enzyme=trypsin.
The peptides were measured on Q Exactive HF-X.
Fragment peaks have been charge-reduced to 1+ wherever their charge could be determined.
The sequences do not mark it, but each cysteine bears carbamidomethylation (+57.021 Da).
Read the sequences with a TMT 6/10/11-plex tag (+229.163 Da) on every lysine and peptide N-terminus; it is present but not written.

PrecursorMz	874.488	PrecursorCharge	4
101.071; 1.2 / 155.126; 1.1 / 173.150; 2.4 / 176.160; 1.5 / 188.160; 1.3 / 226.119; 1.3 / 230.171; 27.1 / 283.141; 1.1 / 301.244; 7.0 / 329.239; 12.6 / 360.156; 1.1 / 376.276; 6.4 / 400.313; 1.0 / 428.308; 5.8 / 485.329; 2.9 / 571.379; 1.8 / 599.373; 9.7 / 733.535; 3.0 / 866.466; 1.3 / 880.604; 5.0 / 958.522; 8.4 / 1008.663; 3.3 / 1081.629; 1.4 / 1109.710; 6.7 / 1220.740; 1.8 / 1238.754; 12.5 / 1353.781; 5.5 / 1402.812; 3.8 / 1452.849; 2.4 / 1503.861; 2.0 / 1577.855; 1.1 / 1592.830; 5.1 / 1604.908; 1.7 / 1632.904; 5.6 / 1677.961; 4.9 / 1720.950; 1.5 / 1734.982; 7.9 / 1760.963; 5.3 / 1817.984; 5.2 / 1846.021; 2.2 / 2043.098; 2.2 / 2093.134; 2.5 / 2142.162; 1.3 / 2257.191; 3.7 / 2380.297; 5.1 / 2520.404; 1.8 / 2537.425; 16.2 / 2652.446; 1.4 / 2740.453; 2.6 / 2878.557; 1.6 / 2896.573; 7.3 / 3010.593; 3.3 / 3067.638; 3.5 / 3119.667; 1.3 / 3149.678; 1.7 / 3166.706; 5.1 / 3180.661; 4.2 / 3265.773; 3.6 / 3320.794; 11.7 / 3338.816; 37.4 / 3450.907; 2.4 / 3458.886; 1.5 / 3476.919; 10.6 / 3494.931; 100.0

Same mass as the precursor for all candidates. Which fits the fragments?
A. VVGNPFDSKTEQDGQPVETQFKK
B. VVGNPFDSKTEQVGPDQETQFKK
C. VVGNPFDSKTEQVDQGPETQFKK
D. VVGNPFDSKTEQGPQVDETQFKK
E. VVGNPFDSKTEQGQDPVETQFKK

Option D, VVGNPFDSKTEQGPQVDETQFKK. The counts of b and y ions that match are 25 for A, 25 for B, 25 for C, 31 for D and 27 for E.

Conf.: firm
Annotated peaks: {"Imm-Q": 101.071, "internal PQ": 226.119, "cleaved tag": 230.171, "internal QGP": 283.141, "a1": 301.244, "b1": 329.239, "internal PFD": 360.156, "y1": 376.276, "a2": 400.313, "b2": 428.308, "b3": 485.329, "a4": 571.379, "b4": 599.373, "y2": 733.535, "y3": 880.604, "b7": 958.522, "y4": 1008.663, "y5": 1109.710, "y6-H2O": 1220.740, "y6": 1238.754, "y7": 1353.781, "b9": 1402.812, "y8": 1452.849, "b10": 1503.861, "a11": 1604.908, "b11": 1632.904, "y10": 1677.961, "y11": 1734.982, "b12": 1760.963, "b13": 1817.984, "y12-NH3": 1846.021, "b15": 2043.098, "y14": 2093.134, "b16": 2142.162, "b17": 2257.191, "y16-NH3": 2520.404, "y16": 2537.425, "y17": 2652.446, "y19-H2O": 2878.557, "y19": 2896.573, "y20": 3010.593, "y21": 3067.638, "b22": 3119.667, "y22-NH3": 3149.678, "y22": 3166.706, "parent": 3494.931}